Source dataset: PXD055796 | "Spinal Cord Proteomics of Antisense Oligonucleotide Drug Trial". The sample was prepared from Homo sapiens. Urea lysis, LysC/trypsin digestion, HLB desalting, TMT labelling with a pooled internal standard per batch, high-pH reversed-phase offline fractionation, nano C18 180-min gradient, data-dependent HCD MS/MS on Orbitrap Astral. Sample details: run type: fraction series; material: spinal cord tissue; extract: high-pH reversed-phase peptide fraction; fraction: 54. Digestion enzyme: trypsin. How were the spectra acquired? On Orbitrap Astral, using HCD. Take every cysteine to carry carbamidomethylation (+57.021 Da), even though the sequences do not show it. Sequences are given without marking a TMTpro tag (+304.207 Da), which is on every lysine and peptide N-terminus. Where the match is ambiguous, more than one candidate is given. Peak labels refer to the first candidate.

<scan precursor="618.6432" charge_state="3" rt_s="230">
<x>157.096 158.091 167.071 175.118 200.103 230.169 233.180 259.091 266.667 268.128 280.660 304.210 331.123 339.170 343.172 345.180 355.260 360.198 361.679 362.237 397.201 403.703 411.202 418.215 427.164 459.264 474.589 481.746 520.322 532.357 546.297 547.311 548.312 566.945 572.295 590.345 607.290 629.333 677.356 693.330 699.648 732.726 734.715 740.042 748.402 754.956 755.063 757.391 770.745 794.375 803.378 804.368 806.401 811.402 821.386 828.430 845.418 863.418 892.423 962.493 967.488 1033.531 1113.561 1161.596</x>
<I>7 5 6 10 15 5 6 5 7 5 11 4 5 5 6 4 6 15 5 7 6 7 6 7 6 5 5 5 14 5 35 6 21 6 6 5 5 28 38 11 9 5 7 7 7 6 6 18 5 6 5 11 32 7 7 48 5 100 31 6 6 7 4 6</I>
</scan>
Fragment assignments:
175.118  y1 +R
360.198  y3 +GQ
459.264  y4 +V
546.297  y5 +S
693.330  y6 +M[Oxidation]
821.386  y7 +Q
411.202  y7^2+
892.423  y8 +A
362.237  b1 +G
548.312  b2 +W
677.356  b3 +E
806.401  b4 +E
863.418  b5 +G
962.493  b6 +V
1033.531  b7 +A
1161.596  b8 +Q
158.091  y1-NH3
343.172  y3-NH3
629.333  y6-CH4SO
757.391  y7-CH4SO
803.378  y7-H2O
804.368  y7-NH3
828.430  y8-CH4SO
1113.561  y11-CH4SO
845.418  b5-H2O
520.322  a2
157.096  internal-GV
200.103  internal-AQ
259.091  internal-EE
Plausible peptides:
1) GWEEGVAQM[Oxidation]SVGQR	confident
Mods: oxidation on M9
Formula: C72[13C]7H125N21[15N]2O26S
Theoretical neutral mass: 1852.9062 Da
Error: +0.8 ppm
Bond coverage: 12 of 13
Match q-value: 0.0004
From protein: Peptidyl-prolyl cis-trans isomerase FKBP1A (FKBP1A, P62942)
Organism: Homo sapiens
Residues whose order the peaks leave open: G12-Q13